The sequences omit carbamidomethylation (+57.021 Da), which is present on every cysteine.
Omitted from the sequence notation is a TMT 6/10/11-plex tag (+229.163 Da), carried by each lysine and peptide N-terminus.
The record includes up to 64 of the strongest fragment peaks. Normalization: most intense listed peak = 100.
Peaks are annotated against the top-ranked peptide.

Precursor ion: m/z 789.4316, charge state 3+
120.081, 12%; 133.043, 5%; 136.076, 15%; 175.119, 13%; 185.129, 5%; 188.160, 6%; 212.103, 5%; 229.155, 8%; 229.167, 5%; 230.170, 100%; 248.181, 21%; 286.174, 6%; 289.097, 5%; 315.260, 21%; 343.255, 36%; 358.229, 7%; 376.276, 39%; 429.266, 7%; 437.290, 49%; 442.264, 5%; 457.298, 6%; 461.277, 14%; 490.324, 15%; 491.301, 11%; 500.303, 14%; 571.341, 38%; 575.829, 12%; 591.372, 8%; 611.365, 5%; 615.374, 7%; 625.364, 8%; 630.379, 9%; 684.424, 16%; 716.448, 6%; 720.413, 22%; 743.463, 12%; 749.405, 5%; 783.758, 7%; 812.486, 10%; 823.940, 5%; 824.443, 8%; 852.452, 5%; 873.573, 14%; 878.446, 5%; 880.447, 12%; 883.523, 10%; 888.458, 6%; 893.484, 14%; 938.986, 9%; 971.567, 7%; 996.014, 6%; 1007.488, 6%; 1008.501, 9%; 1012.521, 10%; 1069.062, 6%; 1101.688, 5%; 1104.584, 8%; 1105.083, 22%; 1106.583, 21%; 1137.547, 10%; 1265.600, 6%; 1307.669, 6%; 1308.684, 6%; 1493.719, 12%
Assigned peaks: 376.276 is y1 +K | 491.301 is y2 +D | 873.573 is y5 +ILR | 437.290 is y5 2+ | 1101.688 is y7 +LD | 615.374 is y8 2+ +Q | 823.940 is y11 2+ +CQE | 888.458 is y12 2+ +E | 938.986 is y13 2+ +T | 1012.521 is y14 2+ +F | 343.255 is b1 +L | 490.324 is b2 +F | 591.372 is b3 +T | 720.413 is b4 +E | 880.447 is b5 +C | 1008.501 is b6 +Q | 1137.547 is b7 +E | 1265.600 is b8 +Q | 1493.719 is b10 +LD | 996.014 is b14 2+ | 630.379 is y3-NH3 | 743.463 is y4-NH3 | 971.567 is y6-NH3 | 315.260 is a1 | 852.452 is a5 | 783.758 is p-NH3 3+ | 289.097 is CQ internal | 120.081 is imm(F) | 133.043 is imm(C(cam)) | 230.170 is whole tag | 824.443 is y11 2+ 13C
Candidate: LFTECQEQLDILRDK (near certain, 99%)
Chemical formula: C98[13C]8H174N24[15N]2O32S | Calculated mass: 2365.2717 Da | Mass error: +0.5 ppm | Matched intensity: 59% | Bonds covered: 11 of 14 | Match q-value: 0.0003 | Protein: Protein HIRA (HIRA, P54198) | Taxon: Homo sapiens

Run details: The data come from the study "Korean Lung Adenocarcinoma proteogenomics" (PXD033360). Organism(s): Homo sapiens. Cleavage enzyme: trypsin. How were the spectra acquired? On Q Exactive, using HCD.